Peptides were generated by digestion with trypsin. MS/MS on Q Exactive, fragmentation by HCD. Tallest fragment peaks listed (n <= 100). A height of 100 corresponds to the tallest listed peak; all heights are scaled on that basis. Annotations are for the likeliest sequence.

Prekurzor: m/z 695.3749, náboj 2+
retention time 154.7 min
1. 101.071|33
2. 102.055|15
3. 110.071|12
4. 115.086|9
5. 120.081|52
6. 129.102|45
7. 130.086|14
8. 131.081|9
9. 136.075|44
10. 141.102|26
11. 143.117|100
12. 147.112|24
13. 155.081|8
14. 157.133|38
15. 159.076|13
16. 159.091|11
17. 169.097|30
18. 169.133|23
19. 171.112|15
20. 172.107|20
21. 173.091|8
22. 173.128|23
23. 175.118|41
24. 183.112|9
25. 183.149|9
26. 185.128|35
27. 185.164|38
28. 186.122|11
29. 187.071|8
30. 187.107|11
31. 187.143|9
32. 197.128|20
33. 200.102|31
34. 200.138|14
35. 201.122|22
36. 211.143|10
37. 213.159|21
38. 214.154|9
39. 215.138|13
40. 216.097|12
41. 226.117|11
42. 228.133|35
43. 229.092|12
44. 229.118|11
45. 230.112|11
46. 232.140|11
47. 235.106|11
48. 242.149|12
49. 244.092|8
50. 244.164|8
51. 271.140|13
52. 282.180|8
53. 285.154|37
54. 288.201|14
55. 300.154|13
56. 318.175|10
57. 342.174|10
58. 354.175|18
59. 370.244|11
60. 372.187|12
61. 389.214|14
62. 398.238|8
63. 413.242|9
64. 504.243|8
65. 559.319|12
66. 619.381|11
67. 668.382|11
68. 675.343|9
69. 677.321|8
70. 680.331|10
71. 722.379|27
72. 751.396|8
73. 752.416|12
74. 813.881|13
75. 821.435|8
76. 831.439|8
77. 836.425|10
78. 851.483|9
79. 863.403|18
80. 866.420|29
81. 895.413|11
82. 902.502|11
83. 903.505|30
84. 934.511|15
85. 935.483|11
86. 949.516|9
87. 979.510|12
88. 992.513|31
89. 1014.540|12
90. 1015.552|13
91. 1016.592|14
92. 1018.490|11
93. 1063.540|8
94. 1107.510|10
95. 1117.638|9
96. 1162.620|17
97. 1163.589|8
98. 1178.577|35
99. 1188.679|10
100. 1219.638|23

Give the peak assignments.
y1 (147.112) | y3 (318.175) | y4 (389.214) | y6 (559.319) | y7 (722.379) | y9 (935.483) | y10 (992.513) | y12 (1162.620) | y13 (1219.638) | b1 (171.112) | b2 (228.133) | b3 (285.154) | b4 (398.238) | b8 (831.439) | y1-H2O (129.102) | y1-NH3 (130.086) | y4-NH3 (372.187) | a1 (143.117) | a2 (200.138) | a4 (370.244) | int. GLA (242.149) | int. GNV (271.140) | int. GLGN (342.174) | Imm-Y (136.075)

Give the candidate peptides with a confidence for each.
[+57.0215]-LGGLGNVYGLAGNK (prob. 90%)

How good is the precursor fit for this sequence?
-4.3 ppm, based on a calculated m/z of 695.3779.

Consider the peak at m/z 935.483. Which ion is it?
m/z 935.483 is assigned as y9, that is, the last 9 residues (NVYGLAGNK), charge 1+.

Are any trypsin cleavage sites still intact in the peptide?
None.